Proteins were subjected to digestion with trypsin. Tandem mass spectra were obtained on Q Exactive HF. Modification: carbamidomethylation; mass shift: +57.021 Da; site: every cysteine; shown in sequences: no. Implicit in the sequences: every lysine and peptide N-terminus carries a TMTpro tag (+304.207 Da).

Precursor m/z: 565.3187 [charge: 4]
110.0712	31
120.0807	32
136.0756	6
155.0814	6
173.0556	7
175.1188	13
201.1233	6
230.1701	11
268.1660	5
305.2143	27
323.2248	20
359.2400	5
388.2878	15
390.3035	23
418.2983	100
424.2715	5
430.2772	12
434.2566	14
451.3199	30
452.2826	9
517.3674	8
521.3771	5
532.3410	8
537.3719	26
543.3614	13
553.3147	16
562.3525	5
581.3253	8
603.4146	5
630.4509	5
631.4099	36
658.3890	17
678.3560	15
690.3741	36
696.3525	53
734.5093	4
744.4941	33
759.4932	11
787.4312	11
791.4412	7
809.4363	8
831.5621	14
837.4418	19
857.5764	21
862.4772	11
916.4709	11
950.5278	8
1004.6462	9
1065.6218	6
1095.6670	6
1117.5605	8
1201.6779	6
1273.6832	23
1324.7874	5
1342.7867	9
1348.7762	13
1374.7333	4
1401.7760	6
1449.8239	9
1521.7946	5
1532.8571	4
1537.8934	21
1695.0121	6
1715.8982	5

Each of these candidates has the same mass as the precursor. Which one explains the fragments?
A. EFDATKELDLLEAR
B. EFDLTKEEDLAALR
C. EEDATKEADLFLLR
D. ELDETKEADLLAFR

Best fit: B
Matched b and y fragment ions: 4 for A, 15 for B, 2 for C and 2 for D.

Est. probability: 0.99
Peaks accounted for: 696.3525 b3+, 120.0807 imm F, 305.2143 tag ion, 658.3890 y6+, 434.2566 b1+, 175.1188 y1+, 543.3614 y5+, 1348.7762 y9+, 430.2772 y4+, 916.4709 y8+, 787.4312 y7+, 1342.7867 b6+, 1449.8239 y10+, 581.3253 b2+, 809.4363 b4+, 1715.8982 b9+, 359.2400 y3+, 1324.7874 b6-H2O+